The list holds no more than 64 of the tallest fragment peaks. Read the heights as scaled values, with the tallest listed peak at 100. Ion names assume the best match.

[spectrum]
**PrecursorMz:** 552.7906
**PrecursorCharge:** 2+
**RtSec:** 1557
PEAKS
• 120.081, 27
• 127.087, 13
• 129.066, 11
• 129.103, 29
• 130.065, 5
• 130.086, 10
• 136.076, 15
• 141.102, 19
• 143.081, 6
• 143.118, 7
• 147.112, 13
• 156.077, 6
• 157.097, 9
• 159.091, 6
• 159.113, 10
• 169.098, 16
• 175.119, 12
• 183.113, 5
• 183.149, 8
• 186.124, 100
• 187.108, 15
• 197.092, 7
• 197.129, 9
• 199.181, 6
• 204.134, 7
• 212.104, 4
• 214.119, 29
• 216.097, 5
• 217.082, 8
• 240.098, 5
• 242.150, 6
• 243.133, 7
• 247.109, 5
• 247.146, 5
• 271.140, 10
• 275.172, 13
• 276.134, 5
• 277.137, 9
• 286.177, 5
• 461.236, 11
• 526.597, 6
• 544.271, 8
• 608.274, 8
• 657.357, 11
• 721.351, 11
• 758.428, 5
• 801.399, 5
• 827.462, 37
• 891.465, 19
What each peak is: 186.124 (a(2)), 827.462 (y(9)-CH4SO), 214.119 (b(2)), 129.103 (y(1)-H2O), 891.465 (y(9)), 187.108 (y(2)-NH3), 147.112 (y(1)), 275.172 (y(3)), 657.357 (y(7)-CH4SO), 721.351 (y(7)), 129.066 (int. AG), 461.236 (y(5)), 271.140 (b(3)), 130.086 (y(1)-NH3), 157.097 (int. VG), 544.271 (parent-NH3^2), 608.274 (y(6)), 204.134 (y(2)), 197.092 (b(2)-NH3)
Possible peptides:
#1 NVGLLM[Oxidation]GEAGK (99%)
Error: +1.9 ppm
Termini: one end was not made by the enzyme

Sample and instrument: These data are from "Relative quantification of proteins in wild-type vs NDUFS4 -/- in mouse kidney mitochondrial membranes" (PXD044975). The sample under study is from Mus musculus. The sample: material: kidney mitochondrial membranes; genotype: wild type; health: healthy; time: age 4-5 weeks. Enzymatic digestion was performed using trypsin. Peptides were fragmented with HCD and the spectra were recorded on Q Exactive HF.